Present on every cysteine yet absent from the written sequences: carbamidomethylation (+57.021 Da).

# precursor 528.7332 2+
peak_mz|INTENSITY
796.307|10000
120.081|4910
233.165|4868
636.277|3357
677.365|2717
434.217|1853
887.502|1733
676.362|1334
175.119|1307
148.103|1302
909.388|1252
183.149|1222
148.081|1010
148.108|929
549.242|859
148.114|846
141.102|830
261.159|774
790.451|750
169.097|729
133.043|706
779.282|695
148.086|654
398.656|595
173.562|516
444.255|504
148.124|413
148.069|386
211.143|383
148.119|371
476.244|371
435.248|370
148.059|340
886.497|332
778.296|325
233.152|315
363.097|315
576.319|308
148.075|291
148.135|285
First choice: FLCSDCVR (99%)
Elemental formula: C43H69N13O14S2
Calculated mass: 1055.4528 Da
Precursor error: -0.9 ppm
Intensity explained: 62%
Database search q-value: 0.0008
Measured neutral mass: 1055.452 Da
Marked peaks: [(175.119, "y1"), (434.217, "y3"), (549.242, "y4"), (636.277, "y5"), (796.307, "y6"), (398.656, "y6 2+"), (909.388, "y7"), (261.159, "b2"), (778.296, "y6-H2O"), (779.282, "y6-NH3"), (233.165, "a2"), (363.097, "internal CSD"), (120.081, "Imm-F"), (133.043, "Imm-C(cam)")]

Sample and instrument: Protease: trypsin. The measurements were made on Orbitrap Fusion.